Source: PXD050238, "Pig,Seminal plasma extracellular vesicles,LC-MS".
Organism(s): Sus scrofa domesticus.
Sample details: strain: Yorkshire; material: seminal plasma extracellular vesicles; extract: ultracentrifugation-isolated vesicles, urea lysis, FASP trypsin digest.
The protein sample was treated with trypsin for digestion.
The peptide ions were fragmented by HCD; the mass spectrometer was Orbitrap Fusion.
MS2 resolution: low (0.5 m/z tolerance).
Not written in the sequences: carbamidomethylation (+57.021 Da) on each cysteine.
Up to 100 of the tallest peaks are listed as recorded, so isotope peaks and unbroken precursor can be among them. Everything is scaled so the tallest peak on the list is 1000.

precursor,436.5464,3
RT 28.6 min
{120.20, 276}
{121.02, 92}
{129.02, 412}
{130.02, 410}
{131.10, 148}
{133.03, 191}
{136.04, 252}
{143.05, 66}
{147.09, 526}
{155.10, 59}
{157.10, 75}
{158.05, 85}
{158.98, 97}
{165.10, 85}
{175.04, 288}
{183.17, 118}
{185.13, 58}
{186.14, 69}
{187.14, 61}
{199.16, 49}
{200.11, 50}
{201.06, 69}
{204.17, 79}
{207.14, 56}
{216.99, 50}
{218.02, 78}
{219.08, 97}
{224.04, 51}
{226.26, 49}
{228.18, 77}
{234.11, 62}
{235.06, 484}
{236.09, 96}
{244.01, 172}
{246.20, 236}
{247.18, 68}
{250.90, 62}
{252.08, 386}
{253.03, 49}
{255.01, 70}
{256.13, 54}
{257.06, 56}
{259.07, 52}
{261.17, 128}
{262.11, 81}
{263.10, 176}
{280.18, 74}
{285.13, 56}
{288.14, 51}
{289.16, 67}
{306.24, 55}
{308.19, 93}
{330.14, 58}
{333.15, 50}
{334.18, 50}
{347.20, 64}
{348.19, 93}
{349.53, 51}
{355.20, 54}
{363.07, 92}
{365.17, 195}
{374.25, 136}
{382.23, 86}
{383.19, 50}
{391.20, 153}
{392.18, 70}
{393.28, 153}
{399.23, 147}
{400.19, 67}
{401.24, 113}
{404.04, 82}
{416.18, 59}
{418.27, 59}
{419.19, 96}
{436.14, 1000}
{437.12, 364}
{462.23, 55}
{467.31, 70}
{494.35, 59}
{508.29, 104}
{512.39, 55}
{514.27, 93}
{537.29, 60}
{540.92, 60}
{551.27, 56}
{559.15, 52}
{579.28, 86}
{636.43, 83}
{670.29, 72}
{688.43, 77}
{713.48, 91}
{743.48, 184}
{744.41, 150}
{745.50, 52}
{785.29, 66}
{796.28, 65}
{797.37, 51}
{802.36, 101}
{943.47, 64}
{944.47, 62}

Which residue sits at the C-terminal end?
K = lysine.

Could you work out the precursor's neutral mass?
The expression (m/z − 1.00728) × 3 evaluates to 1306.617 Da.

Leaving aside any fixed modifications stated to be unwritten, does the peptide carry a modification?
The answer is no.

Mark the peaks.
147.09 y1 +K
246.20 y2 +V
393.28 y3 +F
508.29 y4 +D
579.28 y5 +A
636.43 y6 +G
796.28 y7 +C
943.47 y8 +F
540.92 y9²⁺ +H
512.39 b4
129.02 y1-H2O
347.20 b3-H2O
200.11 a2
365.17 b3 or b6²⁺
120.20 immonium F

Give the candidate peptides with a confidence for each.
LNHFCGADFVK
Chance of being right: 99%